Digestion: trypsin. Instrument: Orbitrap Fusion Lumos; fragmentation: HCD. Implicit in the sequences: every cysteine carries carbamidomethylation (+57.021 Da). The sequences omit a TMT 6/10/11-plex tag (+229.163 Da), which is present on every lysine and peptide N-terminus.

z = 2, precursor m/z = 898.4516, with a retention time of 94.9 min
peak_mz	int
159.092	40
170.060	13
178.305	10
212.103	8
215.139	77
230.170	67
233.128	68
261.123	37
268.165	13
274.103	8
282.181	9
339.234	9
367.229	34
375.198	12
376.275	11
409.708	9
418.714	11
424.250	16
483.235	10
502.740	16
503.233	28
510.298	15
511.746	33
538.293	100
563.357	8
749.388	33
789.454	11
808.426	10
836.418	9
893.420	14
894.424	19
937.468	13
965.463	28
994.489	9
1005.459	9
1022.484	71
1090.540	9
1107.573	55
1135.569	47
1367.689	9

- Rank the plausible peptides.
  HGNPNSEGLPYWPV
Probability correct: 99%
Competing matches: nothing close

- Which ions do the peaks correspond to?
  immonium W	159.092
internal-NP	212.103
y2	215.139
cleaved tag	230.170
internal-PY-CO	233.128
internal-PY	261.123
internal-GLP	268.165
internal-SEG	274.103
a1	339.234
b1	367.229
b2	424.250
b7(2+)	483.235
b8-H2O(2+)	502.740
b8-NH3(2+)	503.233
a3	510.298
b8(2+)	511.746
b3	538.293
b5	749.388
a6	808.426
b6	836.418
a7	937.468
b7	965.463
a8	994.489
b8-NH3	1005.459
b8	1022.484
a9	1107.573
b9	1135.569